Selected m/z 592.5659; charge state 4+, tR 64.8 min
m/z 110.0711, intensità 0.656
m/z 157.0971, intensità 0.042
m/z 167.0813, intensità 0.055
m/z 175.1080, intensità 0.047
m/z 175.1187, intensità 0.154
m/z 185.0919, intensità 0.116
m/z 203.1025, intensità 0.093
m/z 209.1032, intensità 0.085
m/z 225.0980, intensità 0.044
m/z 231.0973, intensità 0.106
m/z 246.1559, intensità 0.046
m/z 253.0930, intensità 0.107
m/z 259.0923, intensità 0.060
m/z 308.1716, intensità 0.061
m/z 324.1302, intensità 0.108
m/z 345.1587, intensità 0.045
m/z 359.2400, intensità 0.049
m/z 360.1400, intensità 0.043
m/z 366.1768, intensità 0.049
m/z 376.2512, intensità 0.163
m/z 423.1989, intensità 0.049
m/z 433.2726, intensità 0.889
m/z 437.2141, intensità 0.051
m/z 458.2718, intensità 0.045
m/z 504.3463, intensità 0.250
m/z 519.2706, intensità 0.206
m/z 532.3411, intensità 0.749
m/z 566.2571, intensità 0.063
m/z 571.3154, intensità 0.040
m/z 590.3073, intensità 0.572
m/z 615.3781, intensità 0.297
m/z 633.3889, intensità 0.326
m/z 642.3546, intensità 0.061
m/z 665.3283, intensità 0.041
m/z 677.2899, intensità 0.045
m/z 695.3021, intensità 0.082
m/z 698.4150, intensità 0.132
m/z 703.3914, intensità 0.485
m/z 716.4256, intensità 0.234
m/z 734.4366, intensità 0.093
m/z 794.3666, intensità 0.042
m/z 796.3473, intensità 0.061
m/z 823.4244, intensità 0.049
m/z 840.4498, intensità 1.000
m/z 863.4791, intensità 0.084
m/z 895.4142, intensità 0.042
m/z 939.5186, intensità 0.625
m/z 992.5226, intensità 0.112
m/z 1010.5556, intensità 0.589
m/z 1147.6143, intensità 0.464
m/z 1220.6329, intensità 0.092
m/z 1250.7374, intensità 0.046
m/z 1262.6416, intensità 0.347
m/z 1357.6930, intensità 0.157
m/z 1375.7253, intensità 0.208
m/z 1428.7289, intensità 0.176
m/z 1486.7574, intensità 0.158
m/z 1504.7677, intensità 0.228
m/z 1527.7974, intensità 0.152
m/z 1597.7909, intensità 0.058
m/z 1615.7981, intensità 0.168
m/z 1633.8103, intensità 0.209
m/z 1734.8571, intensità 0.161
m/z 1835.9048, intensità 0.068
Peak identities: [(110.0711, "Imm-H"), (157.0971, "GV internal"), (175.1080, "TT-28 internal"), (175.1187, "y1"), (185.0919, "TT-18 internal"), (203.1025, "TT internal"), (209.1032, "HA internal"), (225.0980, "DH-28 internal"), (231.0973, "TE internal"), (246.1559, "y2"), (253.0930, "DH internal"), (259.0923, "EE internal"), (308.1716, "HAV internal"), (324.1302, "DHA internal"), (345.1587, "LAC[Carbamidomethyl] internal"), (359.2400, "y3"), (360.1400, "TEE internal"), (366.1768, "IDH internal"), (376.2512, "b1"), (423.1989, "DHAV internal"), (433.2726, "b2"), (437.2141, "IDHA internal"), (504.3463, "a3"), (519.2706, "y4"), (532.3411, "b3"), (590.3073, "y5"), (615.3781, "b4-18"), (633.3889, "b4"), (703.3914, "y6"), (716.4256, "b5-18"), (734.4366, "b5"), (823.4244, "y7-17"), (840.4498, "y7"), (863.4791, "b6"), (939.5186, "y8"), (992.5226, "b7"), (1010.5556, "y9"), (1147.6143, "y10"), (1220.6329, "b9"), (1262.6416, "y11"), (1357.6930, "b10"), (1375.7253, "y12"), (1428.7289, "b11"), (1486.7574, "y13-18"), (1504.7677, "y13"), (1527.7974, "b12"), (1615.7981, "y14-18"), (1633.8103, "y14"), (1734.8571, "y15"), (1835.9048, "y16")]
Candidate peptides:
- [TMTpro]-AGVTTEEIDHAVHLAC[Carbamidomethyl]IAR (99%)
Modified residues: a TMTpro tag on the N-terminus and carbamidomethylation on C16
Molecular formula: C95[13C]7H168N28[15N]2O32S
Share of listed intensity explained: 93%
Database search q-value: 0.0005
Order not fixed by the main ion series: none

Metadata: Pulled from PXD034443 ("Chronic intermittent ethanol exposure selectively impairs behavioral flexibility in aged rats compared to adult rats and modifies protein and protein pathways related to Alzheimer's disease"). Sample species: Rattus norvegicus. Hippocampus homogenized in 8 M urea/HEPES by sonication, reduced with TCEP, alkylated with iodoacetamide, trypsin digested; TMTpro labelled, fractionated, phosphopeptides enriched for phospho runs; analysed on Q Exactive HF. Sample details: material: hippocampus; time: aged (70 weeks old at start); tmt mix: ethanol gavage and water gavage rats; fraction: 19. Digestion was done with trypsin. The mass spectrometer was Q Exactive HF.